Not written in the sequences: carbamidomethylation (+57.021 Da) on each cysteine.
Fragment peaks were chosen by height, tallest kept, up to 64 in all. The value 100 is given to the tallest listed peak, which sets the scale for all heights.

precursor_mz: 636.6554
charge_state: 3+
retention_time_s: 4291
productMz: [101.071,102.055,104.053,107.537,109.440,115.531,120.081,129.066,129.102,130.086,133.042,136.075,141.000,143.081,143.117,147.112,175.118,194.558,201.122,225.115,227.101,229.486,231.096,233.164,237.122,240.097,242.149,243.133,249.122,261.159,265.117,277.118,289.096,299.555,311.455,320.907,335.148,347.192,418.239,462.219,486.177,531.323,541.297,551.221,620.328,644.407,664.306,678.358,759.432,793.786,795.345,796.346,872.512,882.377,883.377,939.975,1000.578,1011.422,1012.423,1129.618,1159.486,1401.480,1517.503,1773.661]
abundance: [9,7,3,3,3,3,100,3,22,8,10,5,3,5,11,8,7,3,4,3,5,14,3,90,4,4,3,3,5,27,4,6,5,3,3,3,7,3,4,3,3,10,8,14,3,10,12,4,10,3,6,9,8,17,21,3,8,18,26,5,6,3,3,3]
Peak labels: 147.112 = y1 +K; 418.239 = y3 +RD; 531.323 = y4 +L; 644.407 = y5 +I; 759.432 = y6 +D; 872.512 = y7 +L; 1000.578 = y8 +Q; 1129.618 = y9 +E; 261.159 = b2 +LF; 129.102 = y1-H2O; 130.086 = y1-NH3; 233.164 = a2; 231.096 = int. TE; 242.149 = int. QL; 249.122 = int. FT; 289.096 = int. CQ; 101.071 = imm. Q; 102.055 = imm. E; 120.081 = imm. F; 133.042 = imm. C(cam)
Best match: LFTECQEQLDILRDK
Confidence: very strong
Alternative assignments: none in contention
Calculated monoisotopic mass: 1906.9459 Da
Precursor error: -0.8 ppm
Intensity explained: 55%
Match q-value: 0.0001
Organism: Homo sapiens
Order not shown by the fragments: L1-F2, T3-Q6, R13-D14

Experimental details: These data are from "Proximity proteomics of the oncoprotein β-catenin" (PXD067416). Species of origin: Homo sapiens. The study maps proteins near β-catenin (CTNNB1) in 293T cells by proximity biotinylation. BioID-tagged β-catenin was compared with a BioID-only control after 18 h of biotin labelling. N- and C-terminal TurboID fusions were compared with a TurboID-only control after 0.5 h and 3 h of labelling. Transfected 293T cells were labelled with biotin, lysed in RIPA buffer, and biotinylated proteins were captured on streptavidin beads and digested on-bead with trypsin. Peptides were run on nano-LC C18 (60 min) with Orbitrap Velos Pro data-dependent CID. Protease used: trypsin. Note that the data were acquired on LTQ Orbitrap Velos with HCD fragmentation.